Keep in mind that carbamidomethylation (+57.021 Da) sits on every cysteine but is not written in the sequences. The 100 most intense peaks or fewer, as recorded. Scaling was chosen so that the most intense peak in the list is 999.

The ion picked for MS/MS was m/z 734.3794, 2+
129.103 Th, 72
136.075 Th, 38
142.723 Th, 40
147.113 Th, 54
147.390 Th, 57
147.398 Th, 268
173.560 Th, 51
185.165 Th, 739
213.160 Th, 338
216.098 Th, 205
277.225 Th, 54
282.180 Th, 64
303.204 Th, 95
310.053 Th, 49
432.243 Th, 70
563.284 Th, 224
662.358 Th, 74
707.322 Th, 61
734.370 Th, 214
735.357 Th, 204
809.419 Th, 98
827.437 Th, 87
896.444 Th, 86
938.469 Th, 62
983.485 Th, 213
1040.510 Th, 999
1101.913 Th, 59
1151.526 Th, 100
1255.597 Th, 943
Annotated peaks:
ion	m/z
y1 +K	147.113
y3 +GV	303.204
y4 +E	432.243
y5 +M	563.284
y6 +V	662.358
y7 +F	809.419
y8 +S	896.444
y9 +S	983.485
y10 +G	1040.510
y12 +SQ	1255.597
b2 +LV	213.160
y1-H2O	129.103
y11-NH3	1151.526
b3-H2O	282.180
a2	185.165
internal SQ	216.098
Top candidate: LVSQGSSFVMEGVK
ID confidence: 99%
PTMs: none | Formula: C64H106N16O21S | Intensity explained: 78% | Backbone bonds with an ion: 10 of 13 | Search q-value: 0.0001 | Observed mass: 1466.744 Da | Residues whose order the peaks leave open: L1-V2, S3-Q4, G12-V13

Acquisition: Organisms in this study: Spodoptera frugiperda and Trichoplusia ni. Recorded for this sample: strain: High Five; material: cells; extract: tryptic peptides, high pH reversed-phase prefractionated; method: MaxQuant Andromeda peak list, HCD FTMS. Protease: trypsin. Where isotope peaks gave a fragment's charge, it was converted to its singly charged m/z.